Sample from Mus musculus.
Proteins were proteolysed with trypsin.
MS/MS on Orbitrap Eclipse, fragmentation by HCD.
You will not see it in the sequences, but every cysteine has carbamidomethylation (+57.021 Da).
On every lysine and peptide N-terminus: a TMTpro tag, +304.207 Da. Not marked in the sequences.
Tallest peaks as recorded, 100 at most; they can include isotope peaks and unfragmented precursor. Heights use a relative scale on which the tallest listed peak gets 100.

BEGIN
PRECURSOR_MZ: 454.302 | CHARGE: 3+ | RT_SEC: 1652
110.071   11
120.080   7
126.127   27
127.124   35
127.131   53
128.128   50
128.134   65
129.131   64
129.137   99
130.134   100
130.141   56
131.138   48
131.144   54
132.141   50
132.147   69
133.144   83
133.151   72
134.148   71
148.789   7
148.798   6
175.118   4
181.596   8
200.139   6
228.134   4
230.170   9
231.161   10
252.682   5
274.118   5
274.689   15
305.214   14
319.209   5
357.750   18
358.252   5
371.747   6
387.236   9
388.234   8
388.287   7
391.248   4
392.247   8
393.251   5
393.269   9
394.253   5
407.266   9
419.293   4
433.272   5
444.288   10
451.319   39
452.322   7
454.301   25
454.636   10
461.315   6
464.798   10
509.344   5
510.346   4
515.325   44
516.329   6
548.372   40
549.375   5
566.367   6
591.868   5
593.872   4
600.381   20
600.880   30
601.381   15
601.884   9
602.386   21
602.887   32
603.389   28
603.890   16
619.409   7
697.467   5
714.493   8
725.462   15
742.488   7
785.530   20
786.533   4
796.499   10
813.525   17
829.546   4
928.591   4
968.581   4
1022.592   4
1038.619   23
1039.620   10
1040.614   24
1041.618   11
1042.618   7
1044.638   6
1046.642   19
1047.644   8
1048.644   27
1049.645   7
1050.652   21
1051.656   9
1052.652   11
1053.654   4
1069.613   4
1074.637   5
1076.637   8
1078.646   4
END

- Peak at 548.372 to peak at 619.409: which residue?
  The distance between the peaks is 71.037, which fits the residue mass of alanine (A), 71.037.

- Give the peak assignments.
  126.127 tag reporter, 127.124 tag reporter, 127.131 tag reporter, 128.128 tag reporter, 128.134 tag reporter, 129.131 tag reporter, 129.137 tag reporter, 130.134 tag reporter, 130.141 tag reporter, 131.138 tag reporter, 131.144 tag reporter, 132.141 tag reporter, 132.147 tag reporter, 133.144 tag reporter, 133.151 tag reporter, 134.148 tag reporter, 231.161 b1(2+), 274.689 y2(2+), 305.214 whole tag, 371.747 b4(2+), 407.266 b5(2+), 451.319 y1, 452.322 y1+i, 454.301 p(3+), 454.636 p(3+)+i, 461.315 b1, 515.325 b2-NH3, 516.329 b2-NH3+i, 548.372 y2, 549.375 y2+i, 602.386 y3-NH3, 619.409 y3, 714.493 a4, 725.462 b4-NH3, 742.488 b4, 785.530 a5, 786.533 a5+i, 796.499 b5-NH3, 813.525 b5, 829.546 y5

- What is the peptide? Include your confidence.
  RAPLAPK - 0.95

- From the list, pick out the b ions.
  b1, b4 and b5.